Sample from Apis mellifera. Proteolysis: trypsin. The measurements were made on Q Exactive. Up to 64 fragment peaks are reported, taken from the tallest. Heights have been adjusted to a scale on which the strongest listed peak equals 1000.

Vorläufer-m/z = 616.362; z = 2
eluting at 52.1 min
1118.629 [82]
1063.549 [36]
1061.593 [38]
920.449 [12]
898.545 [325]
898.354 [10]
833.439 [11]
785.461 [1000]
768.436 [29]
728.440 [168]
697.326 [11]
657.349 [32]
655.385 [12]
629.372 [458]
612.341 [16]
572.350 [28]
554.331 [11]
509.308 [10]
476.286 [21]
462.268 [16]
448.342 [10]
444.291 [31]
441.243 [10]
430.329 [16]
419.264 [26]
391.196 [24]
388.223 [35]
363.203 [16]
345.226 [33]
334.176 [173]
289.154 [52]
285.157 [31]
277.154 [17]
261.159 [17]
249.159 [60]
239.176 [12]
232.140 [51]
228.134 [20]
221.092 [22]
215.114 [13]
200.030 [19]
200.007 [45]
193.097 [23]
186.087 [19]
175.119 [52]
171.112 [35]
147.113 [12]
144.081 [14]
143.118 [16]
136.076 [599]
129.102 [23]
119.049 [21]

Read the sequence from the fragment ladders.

The uncharged mass of the precursor at m/z 616.362 (2+) is 1230.709 Da.

y series, read from the C-terminus, starting from water plus a proton (19.018):
y1 175.119: +156.101 = R
y2 232.140: +57.021 = G
y3 345.226: +113.086 = L/I
y4 444.291: +99.065 = V
y5 572.350: +128.059 = Q
y6 629.372: +57.022 = G
y7 728.440: +99.068 = V
y8 785.461: +57.021 = G
y9 898.545: +113.084 = L/I
y11 1118.629: +220.084 = a gap (could be G + Y, in either order)
Delta mass, final y ion to intact peptide (MH+): 113.09 = L/I

Series: b; read from: N-terminus; start: a proton (1.007):
b2 171.112: +170.105 = a gap (could be A + V, or G + L/I, in either order)
b3 334.176: +163.064 = Y

Joining the ladders at b 171.112 and y 1118.629: 57.02 = G

Result: LGYLGVGQVIGR, 1230.708 Da (calculated). The mass differences alone cannot distinguish L from I.

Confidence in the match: 99%
Fragment assignments: 175.119 = y1 | 232.140 = y2 | 345.226 = y3 | 444.291 = y4 | 572.350 = y5 | 629.372 = y6 | 728.440 = y7 | 785.461 = y8 | 898.545 = y9 | 1118.629 = y11 | 171.112 = b2 | 334.176 = b3 | 215.114 = y2-17 | 612.341 = y6-17 | 768.436 = y8-17 | 143.118 = a2 | 186.087 = int. GQ | 193.097 = int. GY-28 | 221.092 = int. GY | 228.134 = int. QV | 249.159 = int. YL-28 | 277.154 = int. YL | 285.157 = int. VGQ | 391.196 = int. GYLG | 136.076 = imm. Y